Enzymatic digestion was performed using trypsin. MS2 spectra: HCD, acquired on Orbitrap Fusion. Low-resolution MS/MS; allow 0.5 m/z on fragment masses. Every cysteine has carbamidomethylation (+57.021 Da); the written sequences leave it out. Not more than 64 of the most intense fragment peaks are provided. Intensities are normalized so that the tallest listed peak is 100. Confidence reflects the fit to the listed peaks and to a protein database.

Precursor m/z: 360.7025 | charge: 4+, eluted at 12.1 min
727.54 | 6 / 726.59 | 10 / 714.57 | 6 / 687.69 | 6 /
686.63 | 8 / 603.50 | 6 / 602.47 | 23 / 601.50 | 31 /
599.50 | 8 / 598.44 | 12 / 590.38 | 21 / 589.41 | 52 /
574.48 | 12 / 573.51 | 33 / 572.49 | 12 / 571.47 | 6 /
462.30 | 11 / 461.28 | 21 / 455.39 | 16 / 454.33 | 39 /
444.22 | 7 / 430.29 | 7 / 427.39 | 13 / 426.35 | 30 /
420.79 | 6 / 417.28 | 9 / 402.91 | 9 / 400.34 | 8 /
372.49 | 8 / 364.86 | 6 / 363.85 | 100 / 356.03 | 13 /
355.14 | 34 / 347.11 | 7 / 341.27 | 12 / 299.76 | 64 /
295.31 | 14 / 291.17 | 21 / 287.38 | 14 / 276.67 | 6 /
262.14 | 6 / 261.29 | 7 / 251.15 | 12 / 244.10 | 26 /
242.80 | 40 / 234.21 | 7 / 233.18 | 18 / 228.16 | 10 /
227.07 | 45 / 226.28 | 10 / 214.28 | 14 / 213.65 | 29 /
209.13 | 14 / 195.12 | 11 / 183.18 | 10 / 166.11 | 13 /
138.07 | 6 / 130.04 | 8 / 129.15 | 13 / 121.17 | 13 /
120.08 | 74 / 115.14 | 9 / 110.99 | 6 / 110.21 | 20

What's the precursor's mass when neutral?
Take the m/z, subtract 1.00728, multiply what remains by 4, and you get 1438.781 Da.

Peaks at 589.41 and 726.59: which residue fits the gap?
Measured gap 137.18 versus residue mass 137.06: a match to histidine (H).

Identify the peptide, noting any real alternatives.
SRPLFIHGDRNK (very strong, 99%)

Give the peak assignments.
261.29 y2, 417.28 y3, 589.41 y5, 295.31 y5 2+, 726.59 y6, 363.85 y6 2+, 244.10 b2, 341.27 b3, 454.33 b4, 601.50 b5, 714.57 b6, 129.15 y1-H2O, 400.34 y3-NH3, 571.47 y5-H2O, 226.28 b2-H2O, 426.35 b7 2+ or a4, 110.21 immonium H, 120.08 immonium F, 455.39 b4 isotope, 727.54 y6 isotope